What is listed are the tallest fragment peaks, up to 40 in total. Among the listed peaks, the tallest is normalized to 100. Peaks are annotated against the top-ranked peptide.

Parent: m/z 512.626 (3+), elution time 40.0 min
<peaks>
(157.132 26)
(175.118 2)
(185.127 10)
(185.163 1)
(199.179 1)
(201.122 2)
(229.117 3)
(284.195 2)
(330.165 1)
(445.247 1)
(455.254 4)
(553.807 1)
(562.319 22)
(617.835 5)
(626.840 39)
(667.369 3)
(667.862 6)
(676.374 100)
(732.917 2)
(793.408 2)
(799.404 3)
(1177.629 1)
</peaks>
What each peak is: 175.118 y1+ +R, 455.254 y7++, 562.319 y9++ +TL, 626.840 y10++ +E, 676.374 y11++ +V, 732.917 y12++ +I, 185.127 b2+ +AI, 284.195 b3+ +V, 793.408 y6-NH3+, 553.807 y9-NH3++, 617.835 y10-H2O++, 667.369 y11-H2O++, 667.862 y11-NH3++, 157.132 a2+, 201.122 internal VE-CO, 229.117 internal VE, 330.165 internal VET
Potential peptides:
* AIVETLVVENHRR (secure, 99%)
Modifications: none
Monoisotopic mass: 1534.8580 Da
Matched intensity: 97%
Backbone bonds with an ion: 6 of 12
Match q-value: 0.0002
Order taken from the database: T5-L6, V7-R12

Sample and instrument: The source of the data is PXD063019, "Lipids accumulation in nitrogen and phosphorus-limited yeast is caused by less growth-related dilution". Species listed for the study: Yarrowia lipolytica and Rhodotorula toruloides. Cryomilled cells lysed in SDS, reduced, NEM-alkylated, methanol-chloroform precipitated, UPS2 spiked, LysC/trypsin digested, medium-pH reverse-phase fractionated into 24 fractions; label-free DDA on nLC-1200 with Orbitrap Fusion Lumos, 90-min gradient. The sample: strain: IFO0880; material: cells; method: label-free data-dependent acquisition, Orbitrap Fusion Lumos. Peptides were generated by digestion with trypsin. Tandem mass spectra were obtained by HCD.